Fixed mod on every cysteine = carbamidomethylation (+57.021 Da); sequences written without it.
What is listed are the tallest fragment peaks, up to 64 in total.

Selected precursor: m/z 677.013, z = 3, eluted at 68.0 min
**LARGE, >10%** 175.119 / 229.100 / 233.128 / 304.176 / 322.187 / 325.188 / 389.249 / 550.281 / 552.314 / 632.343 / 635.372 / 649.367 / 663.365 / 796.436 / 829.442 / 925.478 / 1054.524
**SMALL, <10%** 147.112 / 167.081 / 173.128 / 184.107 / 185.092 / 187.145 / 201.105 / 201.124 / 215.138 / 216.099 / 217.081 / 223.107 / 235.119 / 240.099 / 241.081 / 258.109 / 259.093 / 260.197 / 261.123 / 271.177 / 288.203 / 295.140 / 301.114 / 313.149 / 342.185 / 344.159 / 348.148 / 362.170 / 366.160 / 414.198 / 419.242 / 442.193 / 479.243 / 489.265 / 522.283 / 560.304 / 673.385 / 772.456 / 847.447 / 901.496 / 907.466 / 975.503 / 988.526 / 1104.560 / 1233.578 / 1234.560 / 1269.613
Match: no confident match
Measured neutral mass: 2028.017 Da

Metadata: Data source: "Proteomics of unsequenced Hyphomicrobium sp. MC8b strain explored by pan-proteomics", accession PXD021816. The sample material stems from Hyphomicrobium sp. MC8b. Conditions of this sample: strain: MC8b; material: cells; medium: mineral minimal medium; time: exponential phase; genome: PRJEB40967. The peptides come from proteins digested with trypsin. Instrument for these spectra: Q Exactive HF.